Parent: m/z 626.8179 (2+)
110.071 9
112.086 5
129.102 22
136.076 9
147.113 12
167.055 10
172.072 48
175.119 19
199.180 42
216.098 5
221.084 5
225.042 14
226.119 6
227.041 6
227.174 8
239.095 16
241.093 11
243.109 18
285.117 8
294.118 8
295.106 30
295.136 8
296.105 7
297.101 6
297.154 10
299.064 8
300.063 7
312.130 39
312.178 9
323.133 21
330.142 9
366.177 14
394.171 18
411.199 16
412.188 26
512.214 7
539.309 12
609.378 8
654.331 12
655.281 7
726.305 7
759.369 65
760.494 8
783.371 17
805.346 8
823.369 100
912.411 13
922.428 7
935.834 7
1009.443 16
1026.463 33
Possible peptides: {"LINEEDGGIHR": 0.99}
Theoretical neutral mass: 1251.6208 Da
Mass error: +0.4 ppm
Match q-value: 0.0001
Measured neutral mass: 1251.621 Da
Ion assignments: Imm-H (110.071), Imm-R-NH3 (112.086), y1 (175.119), a2 (199.180), b2 (227.174), y2 (312.178), y5 (539.309), y6 (654.331), y7 (783.371), y8 (912.411), y9-NH3 (1009.443), y9 (1026.463)
Probably co-isolated: GNASVPAMEM(+15.99)TK, 2+, precursor 626.29. Ions: y1 (147.113), b2 (172.072), b3 (243.109), b4 (330.142), y5 (655.281), y7 (823.369)

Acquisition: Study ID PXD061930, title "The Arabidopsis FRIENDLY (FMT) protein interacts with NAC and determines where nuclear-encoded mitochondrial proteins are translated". The sample was taken from Arabidopsis thaliana. Proteins were proteolysed with trypsin. Mass spectrometer: Q Exactive Plus.